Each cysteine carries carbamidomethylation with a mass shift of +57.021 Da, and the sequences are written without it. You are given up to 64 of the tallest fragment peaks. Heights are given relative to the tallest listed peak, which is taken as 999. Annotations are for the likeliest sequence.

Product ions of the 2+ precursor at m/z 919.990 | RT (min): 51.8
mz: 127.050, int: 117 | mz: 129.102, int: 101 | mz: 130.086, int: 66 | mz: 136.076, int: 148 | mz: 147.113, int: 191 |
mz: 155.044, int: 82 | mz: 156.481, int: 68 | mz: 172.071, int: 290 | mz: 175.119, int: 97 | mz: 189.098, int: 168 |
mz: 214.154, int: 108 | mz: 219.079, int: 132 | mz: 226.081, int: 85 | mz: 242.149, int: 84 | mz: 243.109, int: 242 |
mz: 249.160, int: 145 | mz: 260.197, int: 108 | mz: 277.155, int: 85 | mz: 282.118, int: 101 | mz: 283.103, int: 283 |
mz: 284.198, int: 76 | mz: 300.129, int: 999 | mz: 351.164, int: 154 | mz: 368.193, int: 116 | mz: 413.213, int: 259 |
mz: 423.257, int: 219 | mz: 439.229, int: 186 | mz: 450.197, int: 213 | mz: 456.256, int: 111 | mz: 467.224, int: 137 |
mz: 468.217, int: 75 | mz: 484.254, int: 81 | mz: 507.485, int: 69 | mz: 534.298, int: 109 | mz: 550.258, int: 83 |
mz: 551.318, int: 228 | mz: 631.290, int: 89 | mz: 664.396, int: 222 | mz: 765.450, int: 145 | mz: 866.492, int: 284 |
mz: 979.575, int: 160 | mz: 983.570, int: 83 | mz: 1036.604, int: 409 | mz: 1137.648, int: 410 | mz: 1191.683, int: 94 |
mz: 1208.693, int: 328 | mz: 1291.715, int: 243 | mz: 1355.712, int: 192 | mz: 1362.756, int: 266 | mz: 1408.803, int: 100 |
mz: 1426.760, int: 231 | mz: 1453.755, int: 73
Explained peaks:
y1-H2O 129.102
y1-NH3 130.086
imm. Y 136.076
y1 147.113
b2-NH3 155.044
b2 172.071
int. QL-CO 214.154
int. AM[Oxidation] 219.079
int. QL 242.149
int. NQ 243.109
int. YL-CO 249.160
y2 260.197
int. YL 277.155
b3-H2O 282.118
b3-NH3 283.103
b3 300.129
b4 413.213
y3 423.257
a5 456.256
b5-NH3 467.224
b5 484.254
y4-NH3 534.298
y4 551.318
b6 631.290
y5 664.396
y6 765.450
y7 866.492
y8 979.575
y9 1036.604
y10 1137.648
y11 1208.693
y12-CH4SO 1291.715
y12 1355.712
y13-CH4SO 1362.756
y13 1426.760
Sequence: GNQLAM[Oxidation]ATGLTTLQYLK (prob. 99%)
PTMs: oxidation on M6 | Molecular formula: C80H135N21O26S | Monoisotopic mass: 1837.9608 Da | Share of listed intensity explained: 80% | Backbone bonds with an ion: 15 of 16 | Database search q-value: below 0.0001 | Neutral mass: 1837.965 Da | Order not fixed by the main ion series: G1-N2

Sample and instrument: The peptides come from proteins digested with trypsin. Instrument: Q Exactive, HCD.